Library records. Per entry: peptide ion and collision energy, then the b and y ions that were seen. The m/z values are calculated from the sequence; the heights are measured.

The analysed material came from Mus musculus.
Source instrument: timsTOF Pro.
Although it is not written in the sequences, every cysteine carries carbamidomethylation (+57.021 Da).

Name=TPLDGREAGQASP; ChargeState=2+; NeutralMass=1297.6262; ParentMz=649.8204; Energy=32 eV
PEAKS
312.192; 77 = b3
427.219; 45 = b4
530.257; 59 = y6
769.384; 41 = b7
840.421; 59 = b8
872.422; 46 = y9
897.442; 9 = b9
987.449; 100 = y10
1025.501; 54 = b10
1096.538; 53 = b11
1100.533; 60 = y11

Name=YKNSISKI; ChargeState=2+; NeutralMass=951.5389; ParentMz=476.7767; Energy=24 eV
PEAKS
406.208; 12 = b3
460.313; 32 = y4
493.241; 32 = b4
547.345; 32 = y5
606.325; 45 = b5
661.388; 100 = y6
693.357; 67 = b6
789.483; 62 = y7
821.452; 18 = b7

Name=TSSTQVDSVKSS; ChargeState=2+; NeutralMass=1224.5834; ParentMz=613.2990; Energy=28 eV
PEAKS
321.177; 100 = y3
377.167; 74 = b4
604.294; 69 = b6
719.321; 64 = b7
721.373; 54 = y7
849.431; 40 = y8
905.421; 69 = b9
950.479; 69 = y9
1033.516; 65 = b10
1037.511; 11 = y10

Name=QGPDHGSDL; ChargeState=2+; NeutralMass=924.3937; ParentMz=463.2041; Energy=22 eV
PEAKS
528.241; 75 = y5
535.226; 27 = b5
592.247; 38 = b6
643.268; 47 = y6
679.279; 36 = b7
740.321; 80 = y7
794.306; 100 = b8
797.342; 49 = y8

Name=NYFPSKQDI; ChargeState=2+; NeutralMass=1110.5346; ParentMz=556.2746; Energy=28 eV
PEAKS
375.187; 3 = y3
425.182; 34 = b3
503.282; 8 = y4
590.314; 20 = y5
687.367; 100 = y6
737.362; 7 = b6
834.436; 53 = y7
865.420; 3 = b7
980.447; 1 = b8
997.499; 3 = y8

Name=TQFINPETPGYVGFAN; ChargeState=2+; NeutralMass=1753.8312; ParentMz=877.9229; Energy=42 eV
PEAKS
351.166; 59 = y3
377.182; 82 = b3
408.188; 82 = y4
490.266; 68 = b4
604.309; 94 = b5
727.341; 25 = y7
824.394; 100 = y8
830.404; 38 = b7
931.452; 75 = b8

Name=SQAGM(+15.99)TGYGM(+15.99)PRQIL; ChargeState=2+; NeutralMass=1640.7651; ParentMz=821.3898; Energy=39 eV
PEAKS
344.156; 46 = b4
373.245; 17 = y3
491.192; 46 = b5
529.346; 52 = y4
592.240; 55 = b6
626.398; 100 = y5
773.434; 90 = y6
812.324; 20 = b8
830.455; 52 = y7
993.519; 25 = y8
1016.381; 27 = b10
1050.540; 50 = y9

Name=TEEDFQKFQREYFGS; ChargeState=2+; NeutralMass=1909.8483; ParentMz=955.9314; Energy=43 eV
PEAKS
310.140; 59 = y3
360.140; 47 = b3
473.203; 29 = y4
475.167; 100 = b4
602.246; 37 = y5
622.235; 46 = b5
750.294; 59 = b6
758.347; 62 = y6
878.389; 70 = b7
886.405; 49 = y7
1025.457; 9 = b8
1033.474; 66 = y8

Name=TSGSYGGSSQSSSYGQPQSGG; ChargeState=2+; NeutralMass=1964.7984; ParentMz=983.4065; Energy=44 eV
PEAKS
348.151; 88 = y4
445.204; 100 = y5
553.225; 40 = b6
630.284; 7 = y7
697.279; 43 = b8
784.311; 52 = b9
793.348; 31 = y8
912.369; 8 = b10
967.412; 47 = y10
999.401; 7 = b11

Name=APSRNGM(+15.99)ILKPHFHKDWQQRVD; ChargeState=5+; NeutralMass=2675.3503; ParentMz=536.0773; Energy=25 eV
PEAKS
389.214; 99 = y3
473.723; 73 = y7^2+
517.273; 33 = y4
537.770; 90 = y8^2+
583.295; 62 = b6
591.327; 42 = b11^2+
606.299; 77 = y9^2+
645.331; 100 = y5
679.834; 58 = y10^2+
730.330; 68 = b7
748.363; 27 = y11^2+
796.889; 76 = y12^2+
831.411; 83 = y6
860.937; 28 = y13^2+
946.438; 45 = y7
1074.533; 55 = y8

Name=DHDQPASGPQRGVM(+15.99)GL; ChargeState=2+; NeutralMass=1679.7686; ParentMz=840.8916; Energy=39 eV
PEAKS
336.159; 48 = y3
368.120; 60 = b3
492.249; 57 = y5
496.179; 100 = b4
593.231; 47 = b5
648.350; 49 = y6
664.269; 41 = b6
751.301; 52 = b7
776.408; 36 = y7
808.322; 44 = b8
873.461; 51 = y8
930.483; 8 = y9
1017.515; 47 = y10
1033.433; 49 = b10
1088.552; 37 = y11